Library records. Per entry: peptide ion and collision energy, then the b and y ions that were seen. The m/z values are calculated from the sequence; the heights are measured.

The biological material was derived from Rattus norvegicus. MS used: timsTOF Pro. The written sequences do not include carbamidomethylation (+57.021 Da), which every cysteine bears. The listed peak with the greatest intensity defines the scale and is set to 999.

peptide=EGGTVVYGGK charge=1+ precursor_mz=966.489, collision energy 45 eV
261.156 999 y3
424.219 802 y4
523.287 552 y5
723.404 394 y7
837.446 789 y9

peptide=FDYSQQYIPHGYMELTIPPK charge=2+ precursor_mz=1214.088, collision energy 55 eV
341.218 999 y3
426.166 592 b3
668.434 765 y6
769.315 321 b6
1382.714 579 y12

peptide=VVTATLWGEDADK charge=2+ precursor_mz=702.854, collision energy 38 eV
199.144 999 b2
300.192 257 b3
448.204 663 y4
577.246 109 y5
634.268 752 y6
820.347 376 y7
933.431 524 y8
1034.479 475 y9
1105.516 495 y10
1206.564 673 y11

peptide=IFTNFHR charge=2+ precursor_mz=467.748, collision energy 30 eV
261.160 91 b2
312.178 98 y2
459.246 179 y3
573.289 522 y4
623.319 115 b5
674.337 999 y5
760.378 13 b6
821.405 330 y6

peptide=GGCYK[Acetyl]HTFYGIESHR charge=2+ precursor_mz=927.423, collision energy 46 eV
275.081 698 b3
312.178 566 y2
399.210 782 y3
438.144 638 b4
528.253 638 y4
608.250 638 b5
641.337 493 y5
698.358 686 y6
745.309 253 b6
846.356 831 b7
861.421 999 y7
993.425 831 b8
1008.490 855 y8
1109.537 710 y9
1156.488 277 b9
1213.510 554 b10
1246.596 806 y10
1326.594 470 b11
1416.702 746 y11
1455.636 277 b12

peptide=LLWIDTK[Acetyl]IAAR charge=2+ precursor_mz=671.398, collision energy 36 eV
246.156 398 y2
317.193 540 y3
413.255 479 b3
430.277 520 y4
526.339 102 b4
600.383 948 y5
701.430 999 y6
816.457 642 y7
912.519 398 b7
929.541 897 y8
1115.621 479 y9
1228.705 235 y10

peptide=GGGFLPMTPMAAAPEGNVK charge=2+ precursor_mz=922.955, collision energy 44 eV
319.140 577 b4
417.246 577 y4
432.224 320 b5
529.277 243 b6
643.341 884 y6
660.317 935 b7
714.378 819 y7
761.365 999 b8
785.415 512 y8
856.452 384 y9
858.418 653 b9
987.493 922 y10
1084.546 756 y11
1131.533 435 b12
1185.593 615 y12
1413.687 128 y14

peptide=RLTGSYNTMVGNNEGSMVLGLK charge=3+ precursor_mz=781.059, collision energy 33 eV
430.302 865 y4
447.227 358 b8^2
512.748 320 b9^2
562.282 924 b10^2
581.300 462 y11^2
609.811 671 y12^2
647.814 418 b12^2
659.345 805 y13^2
660.411 395 y6
678.357 186 b6
724.865 313 y14^2
747.443 336 y7
769.357 910 b14^2
775.389 649 y15^2
792.400 283 b7
797.868 477 b15^2
804.465 999 y8
832.411 373 y16^2
893.448 343 b8
933.507 380 y9
956.438 656 b18^2
1024.488 895 b9
1041.491 611 b20^2
1047.550 298 y10
1123.556 82 b10
1161.593 291 y11
1180.578 373 b11
1218.615 447 y12
1317.683 149 y13
1549.771 224 y15

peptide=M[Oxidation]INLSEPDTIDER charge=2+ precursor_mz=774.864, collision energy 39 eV
261.127 743 b2
375.170 804 b3
488.254 439 b4
532.273 573 y4
633.320 999 y5
704.328 621 b6
845.400 621 y7
1061.475 402 y9
1130.540 353 b10
1174.559 426 y10
1288.602 682 y11

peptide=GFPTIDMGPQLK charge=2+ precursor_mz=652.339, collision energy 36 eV
516.282 615 b5
542.330 702 y5
673.370 461 y6
788.397 999 y7
901.481 461 y8
1002.529 571 y9
1044.482 450 b10
1099.582 121 y10

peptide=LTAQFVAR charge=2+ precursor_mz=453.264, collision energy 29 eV
345.224 323 y3
414.235 250 b4
492.293 311 y4
561.303 31 b5
620.352 724 y5
691.389 999 y6
792.436 460 y7

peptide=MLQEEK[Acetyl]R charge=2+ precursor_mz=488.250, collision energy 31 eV
345.224 153 y2
373.190 175 b3
474.267 200 y3
603.310 342 y4
731.368 999 y5
844.452 565 y6

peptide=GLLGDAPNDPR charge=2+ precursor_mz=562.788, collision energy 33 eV
272.172 834 y2
284.197 420 b3
456.245 148 b5
501.242 207 y4
527.282 142 b6
598.294 502 y5
669.331 112 y6
738.378 420 b8
784.358 53 y7
841.380 999 y8
853.405 396 b9
954.464 177 y9